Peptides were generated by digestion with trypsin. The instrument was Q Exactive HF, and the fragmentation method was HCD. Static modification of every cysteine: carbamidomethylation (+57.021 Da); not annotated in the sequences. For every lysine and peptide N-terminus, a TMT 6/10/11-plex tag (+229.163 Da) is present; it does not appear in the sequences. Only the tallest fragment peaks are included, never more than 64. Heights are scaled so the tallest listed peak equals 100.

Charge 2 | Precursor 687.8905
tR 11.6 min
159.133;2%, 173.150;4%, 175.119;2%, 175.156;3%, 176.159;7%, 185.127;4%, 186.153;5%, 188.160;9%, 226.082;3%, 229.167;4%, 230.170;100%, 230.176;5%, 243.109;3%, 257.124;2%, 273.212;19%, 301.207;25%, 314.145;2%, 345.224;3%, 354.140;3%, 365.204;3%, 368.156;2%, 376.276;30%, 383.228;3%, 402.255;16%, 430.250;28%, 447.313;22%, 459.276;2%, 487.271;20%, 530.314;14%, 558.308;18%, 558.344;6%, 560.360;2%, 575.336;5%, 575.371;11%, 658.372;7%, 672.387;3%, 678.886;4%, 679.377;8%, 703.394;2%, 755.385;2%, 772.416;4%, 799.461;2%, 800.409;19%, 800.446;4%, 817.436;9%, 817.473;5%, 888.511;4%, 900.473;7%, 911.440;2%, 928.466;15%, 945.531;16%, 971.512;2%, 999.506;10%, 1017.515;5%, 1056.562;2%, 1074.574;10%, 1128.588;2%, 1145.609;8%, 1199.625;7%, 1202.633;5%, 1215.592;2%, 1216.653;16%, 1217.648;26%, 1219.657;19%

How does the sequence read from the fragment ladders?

The neutral mass is 1373.766 Da for the 2+ precursor at m/z 687.8905.

The y series goes from the C-terminus, and its starting value is water plus a proton (19.018):
y1 376.276: +357.258 = K(+229.16)
y2 447.313: +71.037 = A
y3 575.371: +128.058 = Q
y5 817.473: +242.102 = a gap that may be N + Q (this step gives no order)
y6 888.511: +71.038 = A
y7 945.531: +57.020 = G
y8 1074.574: +129.043 = E
Going from the last y ion to the whole peptide (MH+): 300.20 = A with the terminal +229.16

b series (read from the N-terminus; start 1.007, a proton):
b1 301.207: +300.200 = A with the terminal +229.16
b2 430.250: +129.043 = E
b3 487.271: +57.021 = G
b4 558.308: +71.037 = A
b6 800.409: +242.101 = a gap that may be N + Q (this step gives no order)
b7 928.466: +128.057 = Q
b8 999.506: +71.040 = A
Delta mass, final b ion to full peptide (MH+ minus water): 357.26 = K(+229.16)

Together the steps give AEGA<242.101>QAK, with each open stretch written as its mass.

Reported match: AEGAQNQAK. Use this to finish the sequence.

242.101 Da is QN, whose residues add up to 242.102.
Its calculated mass is 1373.767 Da, and the precursor gives 1373.766.

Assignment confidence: 0.99
Assignments:
cleaved tag: 230.17
internal-QN: 243.11
internal-GAQ: 257.12
a1: 273.21
b1: 301.21
internal-AQN: 314.15
y1: 376.28
a2: 402.26
b2: 430.25
y2: 447.31
a3: 459.28
b3: 487.27
a4: 530.31
b4: 558.31
y3-NH3: 558.34
y3: 575.37
y4-NH3: 672.39
precursor-H2O++: 678.89
precursor-NH3++: 679.38
a6: 772.42
b6: 800.41
y5-NH3: 800.45
y5: 817.47
y6: 888.51
a7: 900.47
b7-NH3: 911.44
b7: 928.47
y7: 945.53
a8: 971.51
b8: 999.51
y8-H2O: 1056.56
y8: 1074.57